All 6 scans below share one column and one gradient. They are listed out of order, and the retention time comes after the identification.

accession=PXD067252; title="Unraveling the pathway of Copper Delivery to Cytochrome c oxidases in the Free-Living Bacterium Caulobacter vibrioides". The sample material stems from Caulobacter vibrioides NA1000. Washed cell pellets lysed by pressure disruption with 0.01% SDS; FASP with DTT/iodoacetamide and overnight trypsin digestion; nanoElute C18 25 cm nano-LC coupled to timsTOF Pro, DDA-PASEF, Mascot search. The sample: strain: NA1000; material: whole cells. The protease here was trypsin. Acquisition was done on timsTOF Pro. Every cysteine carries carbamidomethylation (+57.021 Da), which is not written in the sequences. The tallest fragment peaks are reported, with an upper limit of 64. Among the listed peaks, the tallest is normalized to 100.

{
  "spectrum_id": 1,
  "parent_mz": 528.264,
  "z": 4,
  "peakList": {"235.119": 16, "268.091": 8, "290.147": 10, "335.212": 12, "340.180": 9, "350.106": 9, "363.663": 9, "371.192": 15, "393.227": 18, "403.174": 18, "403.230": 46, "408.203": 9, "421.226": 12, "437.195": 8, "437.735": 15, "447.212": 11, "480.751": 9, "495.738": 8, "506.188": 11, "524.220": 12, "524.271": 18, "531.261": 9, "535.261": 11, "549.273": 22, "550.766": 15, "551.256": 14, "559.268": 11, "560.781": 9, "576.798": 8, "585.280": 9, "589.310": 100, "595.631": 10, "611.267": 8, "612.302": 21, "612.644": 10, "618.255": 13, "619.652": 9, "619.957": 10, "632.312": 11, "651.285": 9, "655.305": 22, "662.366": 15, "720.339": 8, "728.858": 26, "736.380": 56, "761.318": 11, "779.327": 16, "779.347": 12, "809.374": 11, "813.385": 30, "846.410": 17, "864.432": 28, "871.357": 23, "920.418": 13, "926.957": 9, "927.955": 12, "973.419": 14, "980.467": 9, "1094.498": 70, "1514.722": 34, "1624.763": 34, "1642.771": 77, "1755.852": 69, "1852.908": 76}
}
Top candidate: TGVPIEGPHKDDQFWIDR, secure, 99%
Labelled peaks: y2 +DR (290.15), y3 +I (403.23), y4 +W (589.31), y5 +F (736.38), y6 +Q (864.43), y8 +DD (1094.50), y9^3+ +K (408.20), y11^2+ +PH (728.86), y13 +EG (1642.77), y14 +I (1755.85), y15 +P (1852.91), y15^2+ (926.96), y11-NH3^2+ (720.34), y13-H2O (1624.76), y13-NH3^2+ (813.39), internal PH (235.12), internal DDQF (506.19)
RT (min): 34.4

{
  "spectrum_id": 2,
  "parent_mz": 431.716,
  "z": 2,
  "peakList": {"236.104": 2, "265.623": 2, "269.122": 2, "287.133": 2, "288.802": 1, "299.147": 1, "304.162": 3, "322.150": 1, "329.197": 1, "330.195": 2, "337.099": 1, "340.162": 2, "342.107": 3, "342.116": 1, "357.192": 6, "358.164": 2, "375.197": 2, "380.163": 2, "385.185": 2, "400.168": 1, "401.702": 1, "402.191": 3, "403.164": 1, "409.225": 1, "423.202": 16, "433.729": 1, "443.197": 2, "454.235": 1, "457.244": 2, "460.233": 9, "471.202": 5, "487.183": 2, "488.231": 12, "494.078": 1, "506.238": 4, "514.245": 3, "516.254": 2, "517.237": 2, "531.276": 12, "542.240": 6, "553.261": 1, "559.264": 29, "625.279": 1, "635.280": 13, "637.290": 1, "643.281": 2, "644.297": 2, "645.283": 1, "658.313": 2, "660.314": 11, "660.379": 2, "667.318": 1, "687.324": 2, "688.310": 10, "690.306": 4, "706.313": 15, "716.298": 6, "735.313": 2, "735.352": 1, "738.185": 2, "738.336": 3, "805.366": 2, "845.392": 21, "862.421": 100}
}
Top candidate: RAEMAER, probable, 95%
Labelled peaks: y2 +ER (304.16), y3 +A (375.20), y4 +M (506.24), y5 +E (635.28), y6 +A (706.31), b3 +RAE (357.19), b4 +M (488.23), b5 +A (559.26), b6 +E (688.31), y2-NH3 (287.13), b3-NH3 (340.16), b4-NH3 (471.20), b4-NH3^2+ (236.10), b5-NH3 (542.24), a3 (329.20), a4 (460.23), a6 (660.31), precursor-NH3^2+ (423.20), precursor (862.42), internal AEMA (403.16)
RT (min): 6.1

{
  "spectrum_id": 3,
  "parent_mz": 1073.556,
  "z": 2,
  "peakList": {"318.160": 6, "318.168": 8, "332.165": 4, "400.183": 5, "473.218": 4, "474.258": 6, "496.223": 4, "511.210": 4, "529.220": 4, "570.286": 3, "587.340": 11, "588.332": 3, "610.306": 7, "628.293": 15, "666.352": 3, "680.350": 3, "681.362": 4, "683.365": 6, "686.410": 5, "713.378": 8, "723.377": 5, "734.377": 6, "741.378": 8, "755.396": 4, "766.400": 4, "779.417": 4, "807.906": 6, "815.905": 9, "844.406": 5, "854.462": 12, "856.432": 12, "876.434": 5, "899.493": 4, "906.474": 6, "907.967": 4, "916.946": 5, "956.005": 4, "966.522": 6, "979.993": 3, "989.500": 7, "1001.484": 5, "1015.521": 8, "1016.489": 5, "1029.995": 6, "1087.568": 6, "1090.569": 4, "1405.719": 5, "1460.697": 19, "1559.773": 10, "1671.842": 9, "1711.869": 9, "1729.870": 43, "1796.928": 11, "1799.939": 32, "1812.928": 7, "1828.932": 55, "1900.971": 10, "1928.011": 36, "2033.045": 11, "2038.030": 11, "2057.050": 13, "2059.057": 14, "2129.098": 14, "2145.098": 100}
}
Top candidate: VDGQDLLIM[+15.9949]KESDVLGVVEA, secure, 99%
Labelled peaks: y3 +VEA (318.17), y5 +GV (474.26), y6 +L (587.34), y7 +V (686.41), y13 (1405.72), b4 (400.18), b6 +DL (628.29), b7 +L (741.38), b8 +I (854.46), b13 (1460.70), b14 +V (1559.77), b16 +LG (1729.87), b17 +V (1828.93), b18 +V (1928.01), b19 +E (2057.05), b7-H2O (723.38), b16-H2O (1711.87), b16-H2O^2+ (856.43), b18-NH3^2+ (956.01)
RT (min): 43.5

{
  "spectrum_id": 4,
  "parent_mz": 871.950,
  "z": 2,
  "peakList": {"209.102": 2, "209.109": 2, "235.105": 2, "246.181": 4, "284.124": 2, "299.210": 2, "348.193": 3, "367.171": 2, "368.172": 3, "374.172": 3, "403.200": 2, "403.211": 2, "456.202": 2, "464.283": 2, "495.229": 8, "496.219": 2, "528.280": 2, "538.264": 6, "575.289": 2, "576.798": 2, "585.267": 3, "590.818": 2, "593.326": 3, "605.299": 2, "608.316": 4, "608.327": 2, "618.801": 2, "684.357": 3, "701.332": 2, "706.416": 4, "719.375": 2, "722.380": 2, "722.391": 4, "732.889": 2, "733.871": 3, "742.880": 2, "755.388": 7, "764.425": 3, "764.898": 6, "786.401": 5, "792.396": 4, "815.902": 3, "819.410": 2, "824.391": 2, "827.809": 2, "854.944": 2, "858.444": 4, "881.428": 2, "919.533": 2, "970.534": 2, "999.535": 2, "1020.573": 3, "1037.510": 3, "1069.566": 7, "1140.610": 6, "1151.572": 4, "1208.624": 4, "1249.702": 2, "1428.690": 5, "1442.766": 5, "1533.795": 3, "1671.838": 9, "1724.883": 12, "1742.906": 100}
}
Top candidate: AHASQLDTGGVLEFAVK, probable, 90%
Labelled peaks: y2 +VK (246.18), y4 +FA (464.28), y5 +E (593.33), y6 +L (706.42), y9 +GGV (919.53), y10 +T (1020.57), y16 (1671.84), b2 +AH (209.10), b4 +AS (367.17), b5 +Q (495.23), b6 +L (608.32), b8 +DT (824.39), b9 +G (881.43), b11 +GV (1037.51), y3-H2O (299.21), precursor (1742.91)
RT (min): 37.3

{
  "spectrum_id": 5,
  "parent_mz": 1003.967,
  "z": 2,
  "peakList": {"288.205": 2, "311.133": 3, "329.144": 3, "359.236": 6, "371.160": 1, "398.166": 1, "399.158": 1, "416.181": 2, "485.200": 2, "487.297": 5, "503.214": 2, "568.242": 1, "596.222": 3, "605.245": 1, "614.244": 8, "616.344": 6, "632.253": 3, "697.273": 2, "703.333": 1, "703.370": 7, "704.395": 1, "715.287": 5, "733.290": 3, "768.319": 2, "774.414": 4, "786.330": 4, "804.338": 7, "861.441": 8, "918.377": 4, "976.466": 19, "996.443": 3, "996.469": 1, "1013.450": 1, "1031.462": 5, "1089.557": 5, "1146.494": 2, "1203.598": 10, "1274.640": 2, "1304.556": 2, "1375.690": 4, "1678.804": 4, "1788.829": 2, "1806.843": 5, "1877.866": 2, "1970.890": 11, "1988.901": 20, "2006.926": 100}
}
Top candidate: EAQSSETANLDSASEQALR, secure, 99%
Labelled peaks: y2 +LR (288.21), y3 +A (359.24), y4 +Q (487.30), y5 +E (616.34), y6 +S (703.37), y7 +A (774.41), y8 +S (861.44), y9 +D (976.47), y10 +L (1089.56), y11 +N (1203.60), y12 +A (1274.64), y13 +T (1375.69), y16 +SSE (1678.80), y17 +Q (1806.84), y18 +A (1877.87), b3 +EAQ (329.14), b4 +S (416.18), b5 +S (503.21), b6 +E (632.25), b7 +T (733.29), b8 +A (804.34), b9 +N (918.38), b10 +L (1031.46), b11 +D (1146.49), b13 +SA (1304.56), y17-H2O (1788.83), b3-H2O (311.13), b4-H2O (398.17), b4-NH3 (399.16), b5-H2O (485.20), b6-H2O (614.24), b7-H2O (715.29), b8-H2O (786.33), b10-H2O (1013.45), precursor (2006.93)
RT (min): 28.3

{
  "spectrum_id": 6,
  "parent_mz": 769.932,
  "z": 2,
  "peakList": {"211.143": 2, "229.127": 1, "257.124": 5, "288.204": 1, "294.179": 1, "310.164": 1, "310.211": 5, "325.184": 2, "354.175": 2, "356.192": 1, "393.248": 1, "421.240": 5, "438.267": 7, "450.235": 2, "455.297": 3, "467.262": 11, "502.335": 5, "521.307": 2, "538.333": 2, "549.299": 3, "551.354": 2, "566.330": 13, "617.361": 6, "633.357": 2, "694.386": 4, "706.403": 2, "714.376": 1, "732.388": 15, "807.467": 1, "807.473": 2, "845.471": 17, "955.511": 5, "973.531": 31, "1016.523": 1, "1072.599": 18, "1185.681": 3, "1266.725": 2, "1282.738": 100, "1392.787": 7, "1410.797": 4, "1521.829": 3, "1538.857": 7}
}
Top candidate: AGQPLVQLDDTLLR, secure, 99%
Labelled peaks: y2 +LR (288.20), y4 +TL (502.34), y5 +D (617.36), y6 +D (732.39), y7 +L (845.47), y8 +Q (973.53), y9 +V (1072.60), y10 +L (1185.68), y11 +P (1282.74), y12 +Q (1410.80), b3 +AGQ (257.12), b4 +P (354.18), b5 +L (467.26), b6 +V (566.33), b7 +Q (694.39), b8 +L (807.47), y6-H2O (714.38), y8-H2O (955.51), y11-NH3^2+ (633.36), y12-H2O (1392.79), b5-NH3 (450.24), b6-NH3 (549.30), a3 (229.13), a6 (538.33), precursor (1538.86), internal PL (211.14), internal PLV (310.21), internal PLVQL (551.35)
RT (min): 41.7